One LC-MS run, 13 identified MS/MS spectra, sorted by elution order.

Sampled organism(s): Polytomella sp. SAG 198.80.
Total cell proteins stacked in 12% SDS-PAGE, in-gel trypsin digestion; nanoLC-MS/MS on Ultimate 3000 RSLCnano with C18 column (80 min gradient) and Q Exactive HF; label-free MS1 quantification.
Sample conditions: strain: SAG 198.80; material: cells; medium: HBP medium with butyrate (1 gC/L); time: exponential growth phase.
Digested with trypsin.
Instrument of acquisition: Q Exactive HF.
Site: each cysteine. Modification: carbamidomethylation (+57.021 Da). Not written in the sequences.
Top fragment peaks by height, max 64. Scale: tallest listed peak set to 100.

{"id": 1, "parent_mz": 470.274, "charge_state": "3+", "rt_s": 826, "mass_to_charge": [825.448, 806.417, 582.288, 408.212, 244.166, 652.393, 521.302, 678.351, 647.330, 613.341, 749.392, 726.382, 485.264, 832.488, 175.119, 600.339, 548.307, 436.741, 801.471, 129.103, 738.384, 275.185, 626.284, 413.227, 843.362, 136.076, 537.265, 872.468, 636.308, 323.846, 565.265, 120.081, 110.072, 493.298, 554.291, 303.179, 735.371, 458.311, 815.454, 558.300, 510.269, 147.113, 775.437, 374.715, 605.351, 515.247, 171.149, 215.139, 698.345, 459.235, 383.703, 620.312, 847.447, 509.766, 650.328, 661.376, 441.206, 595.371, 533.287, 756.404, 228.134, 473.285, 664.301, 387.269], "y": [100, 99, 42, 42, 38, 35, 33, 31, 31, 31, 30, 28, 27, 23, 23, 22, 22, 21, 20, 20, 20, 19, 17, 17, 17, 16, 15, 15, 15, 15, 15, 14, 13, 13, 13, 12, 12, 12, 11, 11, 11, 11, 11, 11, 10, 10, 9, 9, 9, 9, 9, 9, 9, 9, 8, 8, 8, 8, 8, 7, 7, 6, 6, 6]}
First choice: GRGHLINISSVAGK
Reliability: 90%
Chemical formula: C60H105N21O18 | Theoretical neutral mass: 1407.7946 Da | Measured neutral mass: 1407.800 Da | Order not shown by the fragments: G1-H4, S9-G13
Matched peaks: 147.113 = y1 +K; 548.307 = y6; 775.437 = y8 +NI; 408.212 = b4; 521.302 = b5 +L; 374.715 = b7^2 +IN; 129.103 = y1-H2O; 493.298 = a5; 110.072 = imm(H)

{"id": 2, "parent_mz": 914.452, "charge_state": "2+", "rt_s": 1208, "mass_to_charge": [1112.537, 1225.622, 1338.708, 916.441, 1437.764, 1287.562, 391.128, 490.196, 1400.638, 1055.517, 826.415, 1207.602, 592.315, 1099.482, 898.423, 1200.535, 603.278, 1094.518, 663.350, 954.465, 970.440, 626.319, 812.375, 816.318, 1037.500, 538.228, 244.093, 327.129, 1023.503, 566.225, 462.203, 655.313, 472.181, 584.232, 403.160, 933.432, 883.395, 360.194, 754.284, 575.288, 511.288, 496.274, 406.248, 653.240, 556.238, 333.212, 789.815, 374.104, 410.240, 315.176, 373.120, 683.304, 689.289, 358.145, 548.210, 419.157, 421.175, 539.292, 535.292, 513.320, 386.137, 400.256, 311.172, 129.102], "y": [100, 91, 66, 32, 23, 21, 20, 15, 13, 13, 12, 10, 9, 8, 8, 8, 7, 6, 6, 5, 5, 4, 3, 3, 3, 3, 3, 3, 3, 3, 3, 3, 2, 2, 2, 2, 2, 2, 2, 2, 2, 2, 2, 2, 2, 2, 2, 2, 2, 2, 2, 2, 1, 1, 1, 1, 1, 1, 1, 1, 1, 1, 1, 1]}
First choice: LGGTVLSTESAGEYSSAAK
Reliability: 90%
Chemical formula: C77H126N20O31 | Theoretical neutral mass: 1826.8898 Da | Measured neutral mass: 1826.889 Da | Order not shown by the fragments: L1-V5, S10-A11, G12-E13, Y14-K19
Matched peaks: 626.319 = y6; 812.375 = y8 +GE; 970.440 = y10 +SA; 1099.482 = y11 +E; 1200.535 = y12 +T; 1287.562 = y13 +S; 1400.638 = y14 +L; 129.102 = y1-H2O; 311.172 = b4-H2O; 410.240 = b5-H2O; 1055.517 = b12-H2O

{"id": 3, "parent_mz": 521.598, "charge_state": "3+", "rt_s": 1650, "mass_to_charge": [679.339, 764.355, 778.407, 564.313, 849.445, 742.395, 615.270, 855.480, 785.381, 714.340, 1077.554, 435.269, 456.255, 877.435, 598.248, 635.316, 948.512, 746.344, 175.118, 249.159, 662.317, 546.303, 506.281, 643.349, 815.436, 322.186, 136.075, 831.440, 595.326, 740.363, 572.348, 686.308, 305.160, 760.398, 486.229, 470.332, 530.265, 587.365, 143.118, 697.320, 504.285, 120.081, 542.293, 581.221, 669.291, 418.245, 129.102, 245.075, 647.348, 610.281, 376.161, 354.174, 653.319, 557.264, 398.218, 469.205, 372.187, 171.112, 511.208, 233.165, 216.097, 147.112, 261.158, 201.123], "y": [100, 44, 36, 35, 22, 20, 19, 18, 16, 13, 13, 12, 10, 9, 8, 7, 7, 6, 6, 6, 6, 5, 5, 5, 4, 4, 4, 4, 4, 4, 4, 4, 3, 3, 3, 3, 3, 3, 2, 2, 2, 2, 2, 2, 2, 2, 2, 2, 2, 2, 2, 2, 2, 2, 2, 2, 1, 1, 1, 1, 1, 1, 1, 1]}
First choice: NENKEVAVDELFR
Reliability: 95%
Chemical formula: C67H107N19O24 | Theoretical neutral mass: 1561.7736 Da | Measured neutral mass: 1561.772 Da | Order not shown by the fragments: N1-K4
Matched peaks: 175.118 = y1 +R; 322.186 = y2 +F; 435.269 = y3 +L; 564.313 = y4 +E; 679.339 = y5 +D; 778.407 = y6 +V; 849.445 = y7 +A; 948.512 = y8 +V; 1077.554 = y9 +E; 486.229 = b4; 615.270 = b5 +E; 714.340 = b6 +V; 785.381 = b7 +A; 305.160 = y2-NH3; 418.245 = y3-NH3; 546.303 = y4-H2O; 662.317 = y5-NH3; 760.398 = y6-H2O; 831.440 = y7-H2O; 469.205 = b4-NH3; 598.248 = b5-NH3; 216.097 = a2; 143.118 = int(VA-CO); 171.112 = int(VA); 233.165 = int(LF-CO); 245.075 = int(DE); 261.158 = int(LF); 354.174 = int(ENK-H2O); 372.187 = int(ENK); 120.081 = imm(F)

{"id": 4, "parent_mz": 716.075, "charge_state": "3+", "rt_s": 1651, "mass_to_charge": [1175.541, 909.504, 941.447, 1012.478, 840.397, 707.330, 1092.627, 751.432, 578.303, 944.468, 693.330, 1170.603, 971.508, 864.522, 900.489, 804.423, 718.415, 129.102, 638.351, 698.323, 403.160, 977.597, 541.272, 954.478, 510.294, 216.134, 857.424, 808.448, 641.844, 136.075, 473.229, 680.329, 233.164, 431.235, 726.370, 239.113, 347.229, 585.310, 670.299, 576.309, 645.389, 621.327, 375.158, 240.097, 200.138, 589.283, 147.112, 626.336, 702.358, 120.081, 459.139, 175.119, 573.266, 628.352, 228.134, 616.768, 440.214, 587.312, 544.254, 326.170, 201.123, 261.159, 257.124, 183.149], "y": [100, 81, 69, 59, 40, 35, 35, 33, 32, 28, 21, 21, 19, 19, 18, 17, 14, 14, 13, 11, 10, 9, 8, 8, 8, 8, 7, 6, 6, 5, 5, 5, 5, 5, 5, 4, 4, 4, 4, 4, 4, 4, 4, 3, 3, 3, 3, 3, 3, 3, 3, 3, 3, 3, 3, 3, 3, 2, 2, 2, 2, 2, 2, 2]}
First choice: LSKPIDNTGKDLIIQYTVK
Reliability: 99%
Chemical formula: C97H164N24O30 | Theoretical neutral mass: 2145.2045 Da | Measured neutral mass: 2145.203 Da | Order not shown by the fragments: L1-S2, P4-I5, D6-K10, T17-V18
Matched peaks: 147.112 = y1 +K; 347.229 = y3 +TV; 510.294 = y4 +Y; 638.351 = y5 +Q; 751.432 = y6 +I; 864.522 = y7 +I; 977.597 = y8 +L; 1092.627 = y9 +D; 804.423 = y14^2; 909.504 = y16^2 +PI; 201.123 = b2 +LS; 585.310 = b11^2; 641.844 = b12^2 +L; 900.489 = b16^2; 129.102 = y1-H2O; 621.327 = y5-NH3; 576.309 = b11-H2O^2; 326.170 = int(PID); 440.214 = int(PIDN); 136.075 = imm(Y)

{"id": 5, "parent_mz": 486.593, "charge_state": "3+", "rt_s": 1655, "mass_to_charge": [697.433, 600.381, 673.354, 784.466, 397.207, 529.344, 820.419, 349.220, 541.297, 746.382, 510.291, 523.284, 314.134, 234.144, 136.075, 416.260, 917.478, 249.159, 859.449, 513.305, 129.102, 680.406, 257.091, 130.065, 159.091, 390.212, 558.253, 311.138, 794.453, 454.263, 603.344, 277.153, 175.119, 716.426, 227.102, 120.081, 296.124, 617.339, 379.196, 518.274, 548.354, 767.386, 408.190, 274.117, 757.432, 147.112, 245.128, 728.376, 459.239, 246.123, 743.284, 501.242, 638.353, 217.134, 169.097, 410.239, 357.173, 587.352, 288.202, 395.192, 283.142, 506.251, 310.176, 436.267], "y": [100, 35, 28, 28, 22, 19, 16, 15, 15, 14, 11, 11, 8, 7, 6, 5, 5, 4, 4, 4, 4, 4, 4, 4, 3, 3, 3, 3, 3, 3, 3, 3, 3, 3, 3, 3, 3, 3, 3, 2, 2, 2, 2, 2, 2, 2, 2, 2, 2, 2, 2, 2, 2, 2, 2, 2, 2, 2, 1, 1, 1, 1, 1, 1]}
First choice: KVPESPFYLYSK
Reliability: 99%
Chemical formula: C71H104N14O19 | Theoretical neutral mass: 1456.7602 Da | Measured neutral mass: 1456.757 Da | Order not shown by the fragments: K1-E4
Matched peaks: 147.112 = y1 +K; 234.144 = y2 +S; 397.207 = y3 +Y; 510.291 = y4 +L; 673.354 = y5 +Y; 820.419 = y6 +F; 917.478 = y7 +P; 459.239 = y7^2; 454.263 = b4; 541.297 = b5 +S; 638.353 = b6 +P; 129.102 = y1-H2O; 379.196 = y3-H2O; 523.284 = b5-H2O; 513.305 = a5; 296.124 = int(PES-H2O); 314.134 = int(PES); 408.190 = int(PFY); 558.253 = int(PESPF); 120.081 = imm(F); 136.075 = imm(Y)

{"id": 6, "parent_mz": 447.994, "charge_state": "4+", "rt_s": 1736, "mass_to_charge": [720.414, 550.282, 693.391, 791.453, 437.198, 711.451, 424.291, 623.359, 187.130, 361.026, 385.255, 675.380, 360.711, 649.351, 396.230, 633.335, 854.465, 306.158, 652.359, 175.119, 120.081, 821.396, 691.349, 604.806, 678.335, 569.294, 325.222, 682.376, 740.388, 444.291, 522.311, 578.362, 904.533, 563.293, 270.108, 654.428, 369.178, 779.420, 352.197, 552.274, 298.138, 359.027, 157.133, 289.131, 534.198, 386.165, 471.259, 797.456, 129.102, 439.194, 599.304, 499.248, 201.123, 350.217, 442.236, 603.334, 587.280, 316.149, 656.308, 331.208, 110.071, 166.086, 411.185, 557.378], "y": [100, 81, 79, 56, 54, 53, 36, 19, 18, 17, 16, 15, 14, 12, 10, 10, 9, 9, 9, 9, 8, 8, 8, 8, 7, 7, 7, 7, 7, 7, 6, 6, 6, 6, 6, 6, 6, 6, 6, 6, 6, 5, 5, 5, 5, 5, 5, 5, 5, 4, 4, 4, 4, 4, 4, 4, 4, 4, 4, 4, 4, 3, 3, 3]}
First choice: AAQDIALDSLAPTHPIR
Reliability: 99%
Chemical formula: C78H129N23O25 | Theoretical neutral mass: 1787.9530 Da | Measured neutral mass: 1787.947 Da | Order not shown by the fragments: A1-D4, A6-S9, P15-I16
Matched peaks: 175.119 = y1 +R; 385.255 = y3 +PI; 522.311 = y4 +H; 623.359 = y5 +T; 720.414 = y6 +P; 360.711 = y6^2; 791.453 = y7 +A; 396.230 = y7^2; 904.533 = y8 +L; 386.165 = b4; 499.248 = b5 +I; 352.197 = y6-NH3^2; 693.391 = y13-H2O^2; 552.274 = b6-H2O; 298.138 = int(LDS-H2O); 316.149 = int(LDS); 110.071 = imm(H)

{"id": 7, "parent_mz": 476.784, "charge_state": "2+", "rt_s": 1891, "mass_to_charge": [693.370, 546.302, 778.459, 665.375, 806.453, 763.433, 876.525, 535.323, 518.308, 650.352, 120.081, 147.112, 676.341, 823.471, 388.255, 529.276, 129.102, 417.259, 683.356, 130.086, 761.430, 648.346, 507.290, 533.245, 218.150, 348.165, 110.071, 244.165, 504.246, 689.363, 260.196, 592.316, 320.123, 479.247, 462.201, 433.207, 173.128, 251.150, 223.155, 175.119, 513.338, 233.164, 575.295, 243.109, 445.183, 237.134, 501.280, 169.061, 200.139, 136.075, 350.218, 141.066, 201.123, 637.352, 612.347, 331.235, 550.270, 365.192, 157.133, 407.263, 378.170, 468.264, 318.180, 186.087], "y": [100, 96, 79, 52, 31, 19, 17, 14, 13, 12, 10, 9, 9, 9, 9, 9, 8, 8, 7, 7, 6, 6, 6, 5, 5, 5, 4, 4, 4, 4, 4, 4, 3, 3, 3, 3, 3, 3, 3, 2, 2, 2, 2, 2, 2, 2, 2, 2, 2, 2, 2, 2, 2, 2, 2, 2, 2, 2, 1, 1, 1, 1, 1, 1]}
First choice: RLFEFLK
Reliability: 85%
Chemical formula: C47H73N11O10 | Theoretical neutral mass: 951.5542 Da | Measured neutral mass: 951.553 Da | Order not shown by the fragments: R1-F3
Matched peaks: 147.112 = y1 +K; 260.196 = y2 +L; 407.263 = y3 +F; 417.259 = b3 +RLF; 546.302 = b4 +E; 693.370 = b5 +F; 806.453 = b6 +L; 129.102 = y1-H2O; 130.086 = y1-NH3; 529.276 = b4-NH3; 676.341 = b5-NH3; 518.308 = a4; 665.375 = a5; 778.459 = a6; 468.264 = parent-NH3^2; 120.081 = imm(F)
Likely co-fragmented peptide: ANQVHIIDFGLAK, 3+, precursor 475.93. Ions: 186.087 = b2; 218.150 = y2; 331.235 = y3; 388.255 = y4; 535.323 = y5; 550.270 = b5; 650.352 = y6; 763.433 = y7

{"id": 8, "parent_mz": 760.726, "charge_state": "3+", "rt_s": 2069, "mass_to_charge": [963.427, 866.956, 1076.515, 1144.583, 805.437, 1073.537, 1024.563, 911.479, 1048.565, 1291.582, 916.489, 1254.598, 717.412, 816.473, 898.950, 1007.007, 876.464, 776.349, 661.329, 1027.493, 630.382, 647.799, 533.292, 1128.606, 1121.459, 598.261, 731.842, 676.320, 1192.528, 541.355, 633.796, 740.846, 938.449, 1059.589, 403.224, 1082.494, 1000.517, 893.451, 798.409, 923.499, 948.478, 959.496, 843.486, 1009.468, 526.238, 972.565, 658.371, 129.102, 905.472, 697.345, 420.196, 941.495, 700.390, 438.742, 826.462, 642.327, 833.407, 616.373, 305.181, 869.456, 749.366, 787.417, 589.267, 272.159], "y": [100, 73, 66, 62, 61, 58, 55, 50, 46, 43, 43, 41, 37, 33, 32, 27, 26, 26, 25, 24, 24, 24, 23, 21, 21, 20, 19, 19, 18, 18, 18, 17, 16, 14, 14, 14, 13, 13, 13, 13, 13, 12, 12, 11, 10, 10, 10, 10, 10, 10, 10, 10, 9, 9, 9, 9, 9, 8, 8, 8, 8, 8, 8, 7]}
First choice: GIPPVMGGHLM[+15.9949]DSGVVSPISVSK
Reliability: 85%
Chemical formula: C99H166N26O31S2 | Theoretical neutral mass: 2279.1654 Da | Measured neutral mass: 2279.156 Da | Order not shown by the fragments: G1-P3, P4-L10, M11-D12, G14-V15, P18-K23
Matched peaks: 630.382 = y6; 717.412 = y7 +S; 816.473 = y8 +V; 972.565 = y10 +GV; 1059.589 = y11 +S; 661.329 = y13^2 +M[+15.9949]D; 1007.007 = y20^2; 959.496 = b10; 129.102 = y1-H2O; 403.224 = y4-NH3; 700.390 = y7-NH3; 941.495 = b10-H2O

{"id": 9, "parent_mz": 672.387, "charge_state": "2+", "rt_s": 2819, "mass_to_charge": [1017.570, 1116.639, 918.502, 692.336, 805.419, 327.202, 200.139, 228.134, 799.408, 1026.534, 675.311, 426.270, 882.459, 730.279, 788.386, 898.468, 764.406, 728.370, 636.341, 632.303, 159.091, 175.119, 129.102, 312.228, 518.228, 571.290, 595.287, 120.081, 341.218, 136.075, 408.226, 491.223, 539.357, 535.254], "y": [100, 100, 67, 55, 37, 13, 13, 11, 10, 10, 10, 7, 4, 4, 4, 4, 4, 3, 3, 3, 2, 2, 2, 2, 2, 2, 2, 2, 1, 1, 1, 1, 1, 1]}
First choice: NIVVILPSFGER
Reliability: 99%
Chemical formula: C62H102N16O17 | Theoretical neutral mass: 1342.7609 Da | Measured neutral mass: 1342.759 Da | Order not shown by the fragments: N1-I2, S8-E11
Matched peaks: 175.119 = y1 +R; 595.287 = y5; 692.336 = y6 +P; 805.419 = y7 +L; 918.502 = y8 +I; 1017.570 = y9 +V; 1116.639 = y10 +V; 228.134 = b2 +NI; 327.202 = b3 +V; 426.270 = b4 +V; 539.357 = b5 +I; 491.223 = y4-NH3; 675.311 = y6-NH3; 788.386 = y7-NH3; 200.139 = a2; 312.228 = int(IVV); 518.228 = int(PSFGE); 120.081 = imm(F)

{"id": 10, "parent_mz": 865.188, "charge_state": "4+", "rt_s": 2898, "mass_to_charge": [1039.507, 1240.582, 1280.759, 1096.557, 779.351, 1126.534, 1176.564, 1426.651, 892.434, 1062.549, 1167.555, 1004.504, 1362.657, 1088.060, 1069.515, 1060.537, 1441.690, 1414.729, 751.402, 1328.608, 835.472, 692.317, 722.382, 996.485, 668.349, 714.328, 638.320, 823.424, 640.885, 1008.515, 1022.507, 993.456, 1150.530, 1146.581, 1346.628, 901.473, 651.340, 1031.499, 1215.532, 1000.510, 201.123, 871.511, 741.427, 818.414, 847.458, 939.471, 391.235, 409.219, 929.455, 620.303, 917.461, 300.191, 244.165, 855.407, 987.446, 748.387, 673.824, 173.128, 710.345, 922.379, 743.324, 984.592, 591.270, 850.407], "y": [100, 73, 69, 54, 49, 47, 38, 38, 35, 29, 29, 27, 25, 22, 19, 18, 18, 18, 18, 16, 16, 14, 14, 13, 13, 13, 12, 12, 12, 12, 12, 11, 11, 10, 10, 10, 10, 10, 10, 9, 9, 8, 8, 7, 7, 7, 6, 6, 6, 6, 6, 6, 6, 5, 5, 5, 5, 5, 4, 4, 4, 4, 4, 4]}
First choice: LSHSNVIILDNESGRPSGMALVQFLSTEDATR
Reliability: 90%
Chemical formula: C147H241N43O51S | Theoretical neutral mass: 3456.7307 Da | Measured neutral mass: 3456.723 Da | Order not shown by the fragments: L1-S2, H3-V6, I8-N11, S13-R15, P16-M19, A20-L21, E28-R32
Matched peaks: 591.270 = y5; 692.317 = y6 +T; 779.351 = y7 +S; 892.434 = y8 +L; 1039.507 = y9 +F; 1167.555 = y10 +Q; 1126.534 = y21^2; 201.123 = b2 +LS; 638.320 = b6; 751.402 = b7 +I; 668.349 = b12^2; 818.414 = b15^2 +SGR; 1004.504 = b19^2; 1096.557 = b21^2 +AL; 1150.530 = y10-NH3; 620.303 = b6-H2O; 847.458 = b8-NH3; 901.473 = b17-H2O^2; 1031.499 = b20-NH3^2; 1088.060 = b21-NH3^2; 173.128 = a2

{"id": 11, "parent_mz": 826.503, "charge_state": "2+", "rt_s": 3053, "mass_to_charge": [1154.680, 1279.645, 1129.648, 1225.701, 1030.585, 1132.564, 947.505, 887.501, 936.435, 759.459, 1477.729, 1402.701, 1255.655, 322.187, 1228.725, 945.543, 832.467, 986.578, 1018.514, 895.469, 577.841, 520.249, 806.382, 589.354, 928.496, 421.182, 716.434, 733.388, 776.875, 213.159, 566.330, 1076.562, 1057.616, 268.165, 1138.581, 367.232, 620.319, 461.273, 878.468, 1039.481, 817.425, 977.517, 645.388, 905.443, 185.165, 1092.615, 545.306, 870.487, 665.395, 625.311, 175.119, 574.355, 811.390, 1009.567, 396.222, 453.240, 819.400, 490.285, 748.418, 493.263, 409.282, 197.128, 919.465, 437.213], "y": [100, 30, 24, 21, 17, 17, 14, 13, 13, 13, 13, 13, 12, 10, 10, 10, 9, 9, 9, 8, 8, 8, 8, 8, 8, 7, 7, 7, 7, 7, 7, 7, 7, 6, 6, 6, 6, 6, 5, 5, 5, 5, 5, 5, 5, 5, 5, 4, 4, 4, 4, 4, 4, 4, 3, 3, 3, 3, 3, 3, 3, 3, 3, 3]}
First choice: LVLTAPAVQGIVTELK
Reliability: 99%
Chemical formula: C76H134N18O22 | Theoretical neutral mass: 1650.9920 Da | Measured neutral mass: 1650.991 Da | Order not shown by the fragments: L1-V2, L3-T4, V8-Q9, G10-I11, T13-K16
Matched peaks: 490.285 = y4; 589.354 = y5 +V; 759.459 = y7 +GI; 986.578 = y9 +VQ; 1057.616 = y10 +A; 1154.680 = y11 +P; 577.841 = y11^2; 1225.701 = y12 +A; 213.159 = b2 +LV; 870.487 = y8-NH3; 409.282 = b4-H2O; 185.165 = a2; 268.165 = int(PAV); 396.222 = int(PAVQ); 566.330 = int(PAVQGI)

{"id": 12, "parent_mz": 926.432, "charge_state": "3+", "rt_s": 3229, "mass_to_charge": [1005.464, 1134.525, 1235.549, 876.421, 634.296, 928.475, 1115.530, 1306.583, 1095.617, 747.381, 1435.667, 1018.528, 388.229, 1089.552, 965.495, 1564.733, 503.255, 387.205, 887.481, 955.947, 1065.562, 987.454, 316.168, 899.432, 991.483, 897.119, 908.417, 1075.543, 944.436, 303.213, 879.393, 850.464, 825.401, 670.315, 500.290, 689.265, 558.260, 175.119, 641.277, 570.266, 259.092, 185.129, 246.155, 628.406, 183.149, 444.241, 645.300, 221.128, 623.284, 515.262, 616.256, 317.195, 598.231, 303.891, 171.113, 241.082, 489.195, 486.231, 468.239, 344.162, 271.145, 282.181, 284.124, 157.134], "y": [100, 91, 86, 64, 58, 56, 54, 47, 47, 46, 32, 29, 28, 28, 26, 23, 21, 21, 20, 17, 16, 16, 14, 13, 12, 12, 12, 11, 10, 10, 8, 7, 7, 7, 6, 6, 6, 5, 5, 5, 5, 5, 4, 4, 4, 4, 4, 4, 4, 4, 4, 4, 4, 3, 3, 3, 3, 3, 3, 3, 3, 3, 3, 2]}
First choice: AIMALQDSNGLVEEATEEELMDAAAR
Reliability: 99%
Chemical formula: C114H189N31O45S2 | Theoretical neutral mass: 2776.2895 Da | Measured neutral mass: 2776.274 Da | Order not shown by the fragments: A1-I2, Q6-E14, T16-E17
Matched peaks: 175.119 = y1 +R; 246.155 = y2 +A; 317.195 = y3 +A; 388.229 = y4 +A; 503.255 = y5 +D; 634.296 = y6 +M; 747.381 = y7 +L; 876.421 = y8 +E; 1005.464 = y9 +E; 1235.549 = y11 +TE; 1306.583 = y12 +A; 185.129 = b2 +AI; 316.168 = b3 +M; 387.205 = b4 +A; 500.290 = b5 +L; 486.231 = y5-NH3; 987.454 = y9-H2O; 908.417 = y17-H2O^2; 157.134 = a2; 171.113 = int(GL); 241.082 = int(EE-H2O); 259.092 = int(EE)

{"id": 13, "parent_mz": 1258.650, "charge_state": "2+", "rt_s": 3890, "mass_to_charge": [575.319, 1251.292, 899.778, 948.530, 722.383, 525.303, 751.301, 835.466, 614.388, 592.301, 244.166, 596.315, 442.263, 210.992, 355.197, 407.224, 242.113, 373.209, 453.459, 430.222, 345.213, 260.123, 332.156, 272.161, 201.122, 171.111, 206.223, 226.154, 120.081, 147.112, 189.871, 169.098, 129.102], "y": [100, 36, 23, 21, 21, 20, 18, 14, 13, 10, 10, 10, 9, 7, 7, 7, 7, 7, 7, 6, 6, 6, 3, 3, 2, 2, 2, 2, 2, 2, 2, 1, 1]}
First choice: TTGLLGVTASVMNCYLLFPAYPK
Reliability: 90%
Chemical formula: C116H182N26O32S2 | Theoretical neutral mass: 2515.2855 Da | Measured neutral mass: 2515.285 Da | Order not shown by the fragments: T1-G3, L5-L16, P19-A20
Matched peaks: 147.112 = y1 +K; 244.166 = y2 +P; 407.224 = y3 +Y; 575.319 = y5 +PA; 722.383 = y6 +F; 835.466 = y7 +L; 260.123 = b3 +TTG; 373.209 = b4 +L; 129.102 = y1-H2O; 226.154 = y2-H2O; 242.113 = b3-H2O; 355.197 = b4-H2O; 525.303 = b6-H2O; 345.213 = a4; 169.098 = int(PA); 171.111 = int(GL); 201.122 = int(VT); 272.161 = int(TGL); 120.081 = imm(F)